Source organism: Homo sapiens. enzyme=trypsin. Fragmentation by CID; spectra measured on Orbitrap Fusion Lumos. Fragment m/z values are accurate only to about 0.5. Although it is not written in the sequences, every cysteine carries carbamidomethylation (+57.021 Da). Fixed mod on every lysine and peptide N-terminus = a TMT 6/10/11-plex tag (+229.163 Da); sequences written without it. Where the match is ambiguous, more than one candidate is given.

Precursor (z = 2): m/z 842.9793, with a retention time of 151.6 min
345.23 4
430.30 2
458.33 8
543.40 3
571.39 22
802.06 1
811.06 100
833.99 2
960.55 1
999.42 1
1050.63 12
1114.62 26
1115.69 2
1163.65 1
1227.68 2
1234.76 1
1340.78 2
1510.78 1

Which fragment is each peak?
y8 960.55, y10 +PG 1114.62, y11 +L 1227.68, y12 +L 1340.78, b1 +D 345.23, b2 +L 458.33, b3 +L 571.39, b10 1234.76, b12 +M[Oxidation]E 1510.78, a2 430.30, a3 543.40, y10 M+1 1115.69

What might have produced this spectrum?
DLLPGPVTLVM[Oxidation]ER (confidence 99%)

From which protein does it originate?
Threonylcarbamoyl-AMP synthase (YRDC, Q86U90), residues 143 to 155.

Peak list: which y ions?
y8, y10, y11 and y12.

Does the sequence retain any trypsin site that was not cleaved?
None present.